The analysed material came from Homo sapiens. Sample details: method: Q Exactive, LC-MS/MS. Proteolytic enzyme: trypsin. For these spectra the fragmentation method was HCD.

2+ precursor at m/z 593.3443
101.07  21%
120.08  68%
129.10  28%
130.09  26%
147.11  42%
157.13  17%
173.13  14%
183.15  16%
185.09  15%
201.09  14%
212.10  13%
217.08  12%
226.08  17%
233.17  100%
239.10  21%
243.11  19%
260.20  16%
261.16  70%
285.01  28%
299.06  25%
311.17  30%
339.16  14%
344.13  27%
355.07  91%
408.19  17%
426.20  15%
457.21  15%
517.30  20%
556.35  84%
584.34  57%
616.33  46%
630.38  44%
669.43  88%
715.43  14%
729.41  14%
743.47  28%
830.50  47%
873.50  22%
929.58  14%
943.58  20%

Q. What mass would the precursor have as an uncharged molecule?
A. 1184.674 Da. Working: subtract the proton mass 1.00728 from the m/z, then multiply by 2.

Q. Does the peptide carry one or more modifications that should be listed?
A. No, none.

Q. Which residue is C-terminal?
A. K = lysine.

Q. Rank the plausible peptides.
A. QNLSLLEQLK (prob. 0.99)

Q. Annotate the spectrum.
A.
a1 101.07
y1-H2O 129.10
y1-NH3 130.09
y1 147.11
b2-NH3 226.08
b2 243.11
y2 260.20
b3-NH3 339.16
b4-NH3 426.20
y4 517.30
precursor-H2O(2+) 584.34
y5 630.38
y6 743.47
y7 830.50
y8 943.58

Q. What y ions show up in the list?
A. y1, y2, y4, y5, y6, y7 and y8.

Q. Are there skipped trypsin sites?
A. There are none.